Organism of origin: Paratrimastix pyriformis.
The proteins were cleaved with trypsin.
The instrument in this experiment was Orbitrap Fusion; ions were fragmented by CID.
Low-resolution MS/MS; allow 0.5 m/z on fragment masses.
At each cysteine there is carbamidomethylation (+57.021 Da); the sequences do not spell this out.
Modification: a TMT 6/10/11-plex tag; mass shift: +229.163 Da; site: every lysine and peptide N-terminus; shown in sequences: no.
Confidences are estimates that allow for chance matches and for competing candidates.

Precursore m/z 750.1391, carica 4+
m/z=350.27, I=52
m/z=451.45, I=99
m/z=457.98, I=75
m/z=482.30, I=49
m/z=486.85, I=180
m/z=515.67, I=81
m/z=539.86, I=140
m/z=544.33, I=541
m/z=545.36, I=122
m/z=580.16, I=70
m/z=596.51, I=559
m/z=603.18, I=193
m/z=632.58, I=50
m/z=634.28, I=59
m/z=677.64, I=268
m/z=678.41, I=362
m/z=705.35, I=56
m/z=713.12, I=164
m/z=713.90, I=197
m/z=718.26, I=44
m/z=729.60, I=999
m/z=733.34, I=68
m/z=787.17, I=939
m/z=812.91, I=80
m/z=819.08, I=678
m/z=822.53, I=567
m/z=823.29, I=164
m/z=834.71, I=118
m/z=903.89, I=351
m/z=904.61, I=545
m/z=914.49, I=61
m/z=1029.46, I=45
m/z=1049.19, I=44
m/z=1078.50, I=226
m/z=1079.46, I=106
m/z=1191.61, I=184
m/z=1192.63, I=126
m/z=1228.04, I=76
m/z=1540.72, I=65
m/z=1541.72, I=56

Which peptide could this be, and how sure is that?
MSGEAEEDIYADPTTQEKPAK
Reliability: secure

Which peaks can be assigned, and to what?
y4++ 451.45, b7++ 482.30, b8++ 539.86, y3 544.33, y3 M+1 545.36, y6++ 580.16, b9++ 596.51, y12+++ 603.18, b4 634.28, b5 705.35, b11++ 713.12, y9++ 729.60, y10++ 787.17, y11++ 822.53, b6 834.71, y12++ 903.89, b17++ 1049.19, b8 1078.50, b8 M+1 1079.46, b9 1191.61, b9 M+1 1192.63, b18++ 1228.04, b12 1540.72, b12 M+1 1541.72

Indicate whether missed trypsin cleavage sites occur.
No missed sites.

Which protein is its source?
Uncharacterized protein (PAPYR_617, A0ABQ8UVM0), residues 192 to 212.